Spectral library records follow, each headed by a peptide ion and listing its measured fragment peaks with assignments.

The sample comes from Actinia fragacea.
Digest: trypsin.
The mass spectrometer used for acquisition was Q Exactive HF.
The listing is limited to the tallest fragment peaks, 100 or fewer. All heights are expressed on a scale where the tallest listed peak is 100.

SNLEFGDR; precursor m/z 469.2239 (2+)
101.071 4
102.055 8 imm(E)
104.053 43
106.049 10
110.071 9
110.096 4
112.087 2 imm(R-NH3)
115.050 13
120.081 15 imm(F)
129.066 4
129.102 10
130.086 5
133.060 28
136.075 4
141.066 2
147.076 4
147.112 6
152.034 2
155.117 35
157.060 22
158.092 8 y_1-NH3
167.045 6
169.060 7
173.128 2
174.087 11 a_2
175.118 39 y_1
177.102 16 int(FG-CO)
183.112 3
184.072 3 b_2-H2O
185.055 21 b_2-NH3
185.164 2
186.087 8
187.144 4
200.139 6 int(NL-CO)
201.123 2
202.082 94 b_2
203.121 21
205.097 17 int(FG)
205.116 3
209.103 2
215.138 11 int(LE-CO)
228.134 2 int(NL)
231.114 5
237.134 4
243.133 10 int(LE)
247.074 4
248.078 4
249.123 3
264.100 15
266.095 5
270.144 34
273.118 4 y_2-NH3
284.087 2
285.134 5
287.170 3 a_3
288.154 6
290.145 2 y_2
292.119 3
294.181 10
297.154 2 b_3-H2O
298.139 8 b_3-NH3
301.113 2
307.143 2
312.130 3
313.113 2
315.165 9 b_3
320.123 3 int(FGD)
330.139 8 y_3-NH3
336.154 3
347.166 29 y_3
354.165 2
366.177 2
381.176 4
399.186 13
427.181 4 b_4-NH3
431.239 11
444.210 2 b_4
477.206 10 y_4-NH3
494.234 100 y_4
530.306 6
550.760 2
571.255 2
589.274 4
605.266 19 y_5-H2O
623.276 61 y_5
641.333 2
659.352 2
688.347 3
696.289 2
700.338 2
736.359 44 y_6
760.394 2
761.393 2
815.365 2
833.374 2 y_7-NH3
850.395 2 y_7
858.421 2
861.370 2
875.445 2
972.448 2
Est. probability: 0.99

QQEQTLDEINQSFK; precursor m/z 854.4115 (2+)
101.071 34 a_1
102.055 15 imm(E)
110.071 10
120.081 19 imm(F)
128.082 9
129.066 28
129.102 24 y_1-H2O
130.086 11 y_1-NH3
136.076 7
146.092 30
147.076 9
147.113 35 y_1
159.092 6
195.076 5
200.139 13 int(IN-CO)
210.424 5
210.436 8
211.118 12
212.102 22 int(QT-H2O)
215.139 21 int(TL)
222.087 5
223.071 7
228.134 8 int(IN)
230.113 7 int(QT)
239.113 32 b_2-H2O
240.097 100 b_2-NH3
241.081 8
243.109 11 int(NQ)
243.133 11 int(EI)
245.076 7 int(DE)
257.124 32 b_2
258.108 19 int(QE)
270.144 9
285.119 6
294.181 26 y_2
312.129 6
323.135 9
324.119 8
330.164 5 int(TLD)
333.191 6
341.145 15
351.129 9
352.113 15
357.176 9 int(EIN)
358.158 5 int(LDE)
368.156 22 b_3-H2O
369.139 40 b_3-NH3
381.212 46 y_3
386.166 29 b_3
441.199 5
454.227 5
462.161 7
491.258 5 y_4-H2O
492.245 10 y_4-NH3
493.195 24
496.213 15 b_4-H2O
497.199 8 b_4-NH3
509.271 19 y_4
514.222 5 b_4
521.268 6
552.233 6
563.210 10
570.240 5
580.234 40
588.275 7
597.260 9 b_5-H2O
598.245 28 b_5-NH3
606.288 13 y_5-NH3
623.313 72 y_5
692.821 8
693.318 10
710.345 8 b_6-H2O
736.396 35 y_6
747.375 6
808.341 5
825.367 16 b_7-H2O
836.400 10
836.900 16
837.395 19
845.406 82 prec-H2O²⁺
847.429 9 y_7-H2O
848.420 8 y_7-NH3
865.439 44 y_7
954.413 17 b_8-H2O
962.459 7 y_8-H2O
963.440 10 y_8-NH3
980.466 88 y_8
1067.502 12 b_9-H2O
1093.550 55 y_9
1177.574 6 y_10-NH3
1181.539 8 b_10-H2O
1194.597 65 y_10
1288.607 5
1305.639 19 y_11-NH3
1322.657 15 y_11
1433.685 8 y_12-H2O
1434.683 9 y_12-NH3
1435.668 6
1451.699 29 y_12
1452.703 32 y_12 13C
Est. probability: 0.99

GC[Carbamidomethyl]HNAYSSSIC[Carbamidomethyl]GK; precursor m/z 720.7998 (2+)
110.071 61 imm(H)
129.102 27 y_1-H2O
133.042 21 imm(C(cam))
136.075 10 imm(Y)
147.112 25 y_1
154.087 8
186.122 11 y_2-H2O
204.133 28 y_2
211.227 34
218.058 12 b_2
246.097 28
252.108 26 int(HN)
275.284 7
327.237 8
332.310 7
337.106 14 b_3-H2O
355.115 36 b_3
364.163 100 y_3
372.142 9
386.952 7
417.006 8
469.158 26 b_4
477.247 11 y_4
540.197 38 b_5
564.275 18 y_5
565.293 9
603.758 16 y_11-NH3²⁺
612.274 55 y_11²⁺
636.755 8
651.309 23 y_6
677.332 9
703.271 23
712.786 11
716.251 9
735.338 8
738.337 39 y_7
751.040 9
901.401 48 y_8
972.443 47 y_9
1059.417 11 b_10-H2O
1073.440 9
1077.438 12 b_10
1086.482 63 y_10
1223.533 17 y_11
Est. probability: 0.90

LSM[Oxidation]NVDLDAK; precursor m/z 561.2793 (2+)
101.012 7
110.071 35
120.080 31
124.669 6
129.101 39 y_1-H2O
130.086 19 y_1-NH3
133.042 17
136.075 14
143.081 7
147.076 16
147.112 40 y_1
154.049 15
155.117 9
171.075 11
171.112 12
173.128 33 a_2
175.118 18
187.662 8
200.138 14 y_2-H2O
201.122 37 b_2
202.080 8
214.406 7
217.063 10
218.149 100 y_2
219.148 16
229.117 11
235.074 17
243.132 7
244.136 20
246.144 11
262.084 15
266.149 10
274.499 7
286.138 13
286.960 7
287.141 13
307.142 13
316.128 15
329.144 12 int(NVD)
333.175 32 y_3
346.172 13
349.117 11 int(SM[Oxidation]N)
361.151 10 int(M[Oxidation]NV)
363.184 6
374.110 7
397.145 8
429.220 11 y_8-CH4SO²⁺
432.245 10
446.258 27 y_4
448.183 11 int(SM[Oxidation]NV)
452.706 9 y_8-NH3²⁺
458.255 27
461.223 9 y_8²⁺
463.731 10
472.738 8
494.223 6
501.261 35
514.246 7
516.242 9
543.313 7
613.339 23
635.274 12
660.351 21 y_6
666.029 7
724.367 11
726.420 27
759.350 15
763.869 7
774.396 49 y_7
857.428 21 y_8-CH4SO
921.429 19 y_8
944.463 19 y_9-CH4SO
1008.459 16 y_9
Est. probability: 0.99